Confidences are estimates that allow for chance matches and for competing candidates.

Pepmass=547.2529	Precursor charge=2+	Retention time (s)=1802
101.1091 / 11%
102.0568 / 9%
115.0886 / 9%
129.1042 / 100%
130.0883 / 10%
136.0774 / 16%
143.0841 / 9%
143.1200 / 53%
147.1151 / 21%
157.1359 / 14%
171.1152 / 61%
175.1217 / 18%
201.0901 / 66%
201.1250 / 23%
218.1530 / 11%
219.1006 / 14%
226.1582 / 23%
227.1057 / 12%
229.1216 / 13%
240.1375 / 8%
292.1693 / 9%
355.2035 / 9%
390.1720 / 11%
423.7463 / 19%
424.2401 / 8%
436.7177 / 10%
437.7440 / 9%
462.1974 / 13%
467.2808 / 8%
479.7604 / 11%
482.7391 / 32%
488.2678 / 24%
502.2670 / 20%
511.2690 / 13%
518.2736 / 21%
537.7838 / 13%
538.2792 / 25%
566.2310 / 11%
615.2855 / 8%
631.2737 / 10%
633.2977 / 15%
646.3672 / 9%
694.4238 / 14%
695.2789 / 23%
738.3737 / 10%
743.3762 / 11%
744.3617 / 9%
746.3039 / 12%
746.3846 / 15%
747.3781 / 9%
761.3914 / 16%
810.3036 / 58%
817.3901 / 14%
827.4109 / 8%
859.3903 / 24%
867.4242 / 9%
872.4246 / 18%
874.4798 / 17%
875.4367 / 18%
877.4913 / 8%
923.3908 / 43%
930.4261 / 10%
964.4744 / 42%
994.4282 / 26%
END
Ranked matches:
1. VALDEM[Oxidation]EDR [0.99]
PTMs: oxidation on M6
Calculated mass: 1092.4757 Da
Error: +14.2 ppm
Share of listed intensity explained: 30%
Observed mass: 1092.491 Da
Order not fixed by the main ion series: M6-D8
Ion assignments:
| m/z | ion |
|---|---|
| 102.0568 | immonium E |
| 143.1200 | a2 |
| 171.1152 | b2 |
| 175.1217 | y1 |
| 462.1974 | y7^2 |
| 566.2310 | y4 |
| 631.2737 | y5-CH4SO |
| 695.2789 | y5 |
| 746.3039 | y6-CH4SO |
| 810.3036 | y6 |
| 859.3903 | y7-CH4SO |
| 923.3908 | y7 |
| 930.4261 | y8-CH4SO |
| 994.4282 | y8 |
Likely also present: KPEYKDIEA/2 at m/z 546.79, with y2 219.1006, b2 226.1582, b3 355.2035, b5 646.3672, y6 738.3737, b6 761.3914, y7 867.4242, b7 874.4798, y8 964.4744

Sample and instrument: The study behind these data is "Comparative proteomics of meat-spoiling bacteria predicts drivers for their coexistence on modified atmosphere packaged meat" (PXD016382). Proteolytic enzyme: trypsin. Fragmentation by HCD; spectra measured on Q Exactive HF-X.